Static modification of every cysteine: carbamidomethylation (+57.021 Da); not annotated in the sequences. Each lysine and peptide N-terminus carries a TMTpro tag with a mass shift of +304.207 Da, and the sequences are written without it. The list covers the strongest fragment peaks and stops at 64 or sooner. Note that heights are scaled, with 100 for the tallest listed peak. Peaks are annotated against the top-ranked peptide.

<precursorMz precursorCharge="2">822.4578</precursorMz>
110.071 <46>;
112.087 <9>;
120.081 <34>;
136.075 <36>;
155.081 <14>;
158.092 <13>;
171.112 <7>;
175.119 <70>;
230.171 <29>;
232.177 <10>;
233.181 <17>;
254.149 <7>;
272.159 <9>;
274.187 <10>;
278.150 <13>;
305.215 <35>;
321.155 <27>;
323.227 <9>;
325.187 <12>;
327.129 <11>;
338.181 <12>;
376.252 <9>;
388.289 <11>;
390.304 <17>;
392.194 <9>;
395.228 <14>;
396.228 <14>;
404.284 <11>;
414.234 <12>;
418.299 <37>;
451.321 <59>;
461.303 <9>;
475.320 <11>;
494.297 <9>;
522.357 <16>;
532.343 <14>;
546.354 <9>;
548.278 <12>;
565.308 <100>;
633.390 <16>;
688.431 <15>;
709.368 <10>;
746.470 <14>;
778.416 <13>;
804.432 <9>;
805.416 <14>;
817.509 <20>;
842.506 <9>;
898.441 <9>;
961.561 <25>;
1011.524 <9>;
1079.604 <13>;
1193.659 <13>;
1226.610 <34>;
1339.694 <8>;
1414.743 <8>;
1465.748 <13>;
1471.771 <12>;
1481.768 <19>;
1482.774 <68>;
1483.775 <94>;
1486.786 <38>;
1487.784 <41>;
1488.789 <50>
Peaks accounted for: 175.119 y1 +R, 338.181 y2 +Y, 565.308 y4 +NI, 898.441 y7 +AFN[+0.9840], 1011.524 y8 +L, 1226.610 y11 +GAS, 418.299 b1 +L, 475.320 b2 +G, 546.354 b3 +A, 633.390 b4 +S, 746.470 b5 +L, 817.509 b6 +A, 1079.604 b8 +FN[+0.9840], 1193.659 b9 +N, 158.092 y1-NH3, 321.155 y2-NH3, 548.278 y4-NH3, 390.304 a1, 254.149 ASL-H2O internal, 272.159 ASL internal, 112.087 imm R-NH3, 120.081 imm F, 136.075 imm Y, 305.215 intact tag
Best hit: LGASLAFN[+0.9840]NIYR
Estimated confidence: 99%
Modifications: deamidation on N8; Molecular formula: C69[13C]7H119N17[15N]2O21; Theoretical neutral mass: 1642.9003 Da; Precursor error: +0.4 ppm; Bonds covered: 10 of 11; Protein match: DNA-dependent protein kinase catalytic subunit (PRKDC, P78527); Residues: 1076-1087; Species: Homo sapiens; Measured neutral mass: 1642.901 Da; Stretches of unproven order: F7-N8

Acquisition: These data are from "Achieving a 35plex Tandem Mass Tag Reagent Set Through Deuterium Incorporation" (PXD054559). The material is from Homo sapiens. Experimental condition: material: cells. Protease: trypsin. Peptides were fragmented with HCD.